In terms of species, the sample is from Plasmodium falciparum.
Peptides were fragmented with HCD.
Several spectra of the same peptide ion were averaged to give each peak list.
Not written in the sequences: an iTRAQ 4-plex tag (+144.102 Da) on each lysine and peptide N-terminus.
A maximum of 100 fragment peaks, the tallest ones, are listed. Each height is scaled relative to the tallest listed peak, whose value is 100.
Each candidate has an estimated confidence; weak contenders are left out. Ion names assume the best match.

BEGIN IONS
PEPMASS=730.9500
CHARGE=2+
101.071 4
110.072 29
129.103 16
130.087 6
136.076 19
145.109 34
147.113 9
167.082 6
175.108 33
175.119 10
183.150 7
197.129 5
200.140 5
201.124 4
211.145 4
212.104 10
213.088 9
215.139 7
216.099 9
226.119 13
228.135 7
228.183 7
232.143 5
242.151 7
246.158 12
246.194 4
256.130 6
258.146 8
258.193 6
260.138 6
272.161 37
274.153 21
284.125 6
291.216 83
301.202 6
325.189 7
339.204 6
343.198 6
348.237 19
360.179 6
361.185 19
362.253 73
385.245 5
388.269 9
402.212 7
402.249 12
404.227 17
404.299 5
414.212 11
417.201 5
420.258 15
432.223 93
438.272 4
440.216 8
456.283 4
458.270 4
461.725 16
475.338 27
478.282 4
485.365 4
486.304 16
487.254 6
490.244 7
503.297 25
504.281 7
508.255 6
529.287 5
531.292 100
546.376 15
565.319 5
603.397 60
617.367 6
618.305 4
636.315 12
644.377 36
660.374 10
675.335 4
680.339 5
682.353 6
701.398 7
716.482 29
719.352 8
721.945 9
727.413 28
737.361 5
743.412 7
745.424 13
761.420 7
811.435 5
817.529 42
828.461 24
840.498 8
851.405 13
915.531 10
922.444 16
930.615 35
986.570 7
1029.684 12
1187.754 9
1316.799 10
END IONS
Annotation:
intact tag: 145.11
int(LT-H2O): 197.13
int(LT): 215.14
int(LGA): 242.15
a1: 246.16
int(SAV): 258.15
int(TLG): 272.16
b1: 274.15
y1: 291.22
int(TLGA): 343.20
b2: 361.19
y2: 362.25
int(AVLT): 385.25
a3: 404.23
b3-H2O: 414.21
b3: 432.22
y3: 475.34
a4: 503.30
b4: 531.29
y4: 546.38
y5: 603.40
b5: 644.38
y6: 716.48
parent-H2O²⁺: 721.95
b6-H2O: 727.41
b6: 745.42
y7: 817.53
b7-H2O: 840.50
b8: 915.53
y8: 930.62
b9: 986.57
y9: 1029.68
y11: 1187.75
Match: ESAVLTLGAIAK
Match probability: 99%
Molecular formula: C60[13C]6H117N15[15N]2O19
Calculated mass: 1459.8854 Da
Explained intensity: 61%
Backbone bonds with an ion: 11 of 11
Order not shown by the fragments: none